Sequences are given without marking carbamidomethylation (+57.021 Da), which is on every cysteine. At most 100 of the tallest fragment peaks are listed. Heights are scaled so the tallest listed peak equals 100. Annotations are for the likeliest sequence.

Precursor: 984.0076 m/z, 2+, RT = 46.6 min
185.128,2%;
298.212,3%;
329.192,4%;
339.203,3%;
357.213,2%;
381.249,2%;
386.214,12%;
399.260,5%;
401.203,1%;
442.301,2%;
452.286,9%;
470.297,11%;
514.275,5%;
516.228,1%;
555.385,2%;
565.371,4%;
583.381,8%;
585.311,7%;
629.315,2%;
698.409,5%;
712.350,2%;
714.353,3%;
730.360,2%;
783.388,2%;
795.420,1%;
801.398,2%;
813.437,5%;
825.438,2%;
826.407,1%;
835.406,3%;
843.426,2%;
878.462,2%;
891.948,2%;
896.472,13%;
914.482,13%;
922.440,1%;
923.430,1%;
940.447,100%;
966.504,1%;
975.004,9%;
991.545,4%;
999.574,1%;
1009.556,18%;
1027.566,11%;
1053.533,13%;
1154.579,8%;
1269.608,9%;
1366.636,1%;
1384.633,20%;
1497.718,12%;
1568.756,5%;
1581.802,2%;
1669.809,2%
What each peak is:
185.128: b2
298.212: b3
329.192: y3
381.249: b4-H2O
386.214: y4
399.260: b4
401.203: int. TALD
442.301: a5
452.286: b5-H2O
470.297: b5
514.275: y5
555.385: a6
565.371: b6-H2O
583.381: b6
585.311: y6
698.409: b7
714.353: y7
795.420: b8-H2O
813.437: b8
826.407: y16-H2O^2
835.406: y16^2
891.948: y17^2
896.472: b9-H2O
914.482: b9
922.440: y9-H2O
923.430: y9-NH3
940.447: y9
975.004: p-H2O^2
999.574: a10
1009.556: b10-H2O
1027.566: b10
1053.533: y10
1154.579: y11
1269.608: y12
1384.633: y13
1497.718: y14
1568.756: y15
1581.802: b15
1669.809: y16
Hits:
  ALLTALDDTLPEEAQGPGR [high]
Molecular formula: C84H139N23O31 | Calculated mass: 1966.0007 Da | Intensity explained: 92% | Cleavages seen: 14 of 18 | Precursor neutral mass: 1966.001 Da

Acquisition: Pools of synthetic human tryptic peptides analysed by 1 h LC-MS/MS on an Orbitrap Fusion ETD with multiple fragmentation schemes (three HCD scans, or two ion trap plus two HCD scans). Sample details: run type: standard. Fragment ions were generated by HCD. The sample consists of synthetic peptides.